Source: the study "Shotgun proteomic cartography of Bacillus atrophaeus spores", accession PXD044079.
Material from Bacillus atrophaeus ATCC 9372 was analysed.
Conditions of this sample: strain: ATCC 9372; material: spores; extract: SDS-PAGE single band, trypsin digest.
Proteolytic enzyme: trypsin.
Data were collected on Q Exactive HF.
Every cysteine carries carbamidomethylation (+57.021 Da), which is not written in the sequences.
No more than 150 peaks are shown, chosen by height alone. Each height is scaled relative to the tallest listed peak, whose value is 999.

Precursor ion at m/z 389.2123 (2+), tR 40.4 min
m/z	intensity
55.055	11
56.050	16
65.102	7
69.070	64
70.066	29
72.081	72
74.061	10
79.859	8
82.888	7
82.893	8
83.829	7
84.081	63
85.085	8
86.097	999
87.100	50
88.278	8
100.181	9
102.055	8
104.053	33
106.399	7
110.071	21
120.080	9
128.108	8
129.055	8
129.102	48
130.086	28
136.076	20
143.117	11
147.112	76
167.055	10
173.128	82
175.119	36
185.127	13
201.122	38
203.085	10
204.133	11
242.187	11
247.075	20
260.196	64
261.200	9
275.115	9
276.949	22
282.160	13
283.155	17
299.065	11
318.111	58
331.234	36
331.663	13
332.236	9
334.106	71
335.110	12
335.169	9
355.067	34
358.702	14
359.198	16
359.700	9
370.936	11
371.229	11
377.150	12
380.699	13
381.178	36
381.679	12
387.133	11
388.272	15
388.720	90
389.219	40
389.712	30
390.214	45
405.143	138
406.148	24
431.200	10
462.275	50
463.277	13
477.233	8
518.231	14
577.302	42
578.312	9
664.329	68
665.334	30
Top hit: ISDMAIK
Reliability: 99%
Modified residues: none; Theoretical neutral mass: 776.4102 Da; Error: -0.2 ppm; Intensity explained: 70%; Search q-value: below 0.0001; Protein match: D-alanine--D-alanine ligase (ddl, A0ABM5M4P5); Protein's organism: Bacillus atrophaeus
Fragment assignments: 147.112 y1; 260.196 y2; 331.234 y3; 462.275 y4; 577.302 y5; 664.329 y6; 201.122 b2; 518.231 b5; 129.102 y1-H2O; 130.086 y1-NH3; 242.187 y2-H2O; 173.128 a2; 380.699 parent-NH3^2; 185.127 int AI; 203.085 int MA; 247.075 int DM; 318.111 int DMA; 334.106 int SDM; 405.143 int SDMA; 84.081 imm(K-NH3); 86.097 imm(L/I); 104.053 imm(M); 85.085 imm(K-NH3) isotope; 87.100 imm(L/I) isotope; 261.200 y2 isotope; 332.236 y3 isotope; 335.110 int SDM isotope; 406.148 int SDMA isotope; 463.277 y4 isotope; 665.334 y6 isotope